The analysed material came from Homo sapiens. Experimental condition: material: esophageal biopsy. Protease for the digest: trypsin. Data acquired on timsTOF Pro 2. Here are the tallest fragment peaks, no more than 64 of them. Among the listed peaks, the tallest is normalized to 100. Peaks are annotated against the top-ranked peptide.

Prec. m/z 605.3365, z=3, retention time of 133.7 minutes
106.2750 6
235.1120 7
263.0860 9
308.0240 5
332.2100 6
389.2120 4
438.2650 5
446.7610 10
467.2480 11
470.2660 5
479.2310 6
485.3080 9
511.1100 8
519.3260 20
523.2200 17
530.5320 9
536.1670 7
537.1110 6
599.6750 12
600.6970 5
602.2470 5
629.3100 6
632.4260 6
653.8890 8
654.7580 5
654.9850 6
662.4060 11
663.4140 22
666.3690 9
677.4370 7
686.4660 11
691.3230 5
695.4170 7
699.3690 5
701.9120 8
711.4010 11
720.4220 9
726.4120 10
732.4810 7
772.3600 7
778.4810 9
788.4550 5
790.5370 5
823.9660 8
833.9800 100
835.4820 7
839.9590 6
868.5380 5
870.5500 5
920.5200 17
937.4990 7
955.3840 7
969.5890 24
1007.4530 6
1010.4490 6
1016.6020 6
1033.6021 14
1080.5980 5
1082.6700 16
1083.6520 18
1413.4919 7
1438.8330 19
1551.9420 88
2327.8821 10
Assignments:
519.3260: y4
868.5380: y7 +HVL
969.5890: y8 +T
1082.6700: y9 +I
662.4060: y11++ +QL
1438.8330: y12 +D
1551.9420: y13 +L
833.9800: y14++ +D
653.8890: y11-NH3++
711.4010: y12-NH3++
602.2470: b5-NH3
235.1120: a2
599.6750: prec-NH3+++
Top hit: FDLDQLITHVLPFKK (90%)
Modified residues: none | Formula: C87H136N20O22 | Monoisotopic mass: 1813.0138 Da | Intensity explained: 45% | Cleavages seen: 8 of 14 | From protein: All-trans-retinol dehydrogenase [NAD(+)] ADH7 (ADH7, P40394) | Residues: 352-366 | Species: Homo sapiens | Order not shown by the fragments: Q5-L6, H9-L11, P12-K15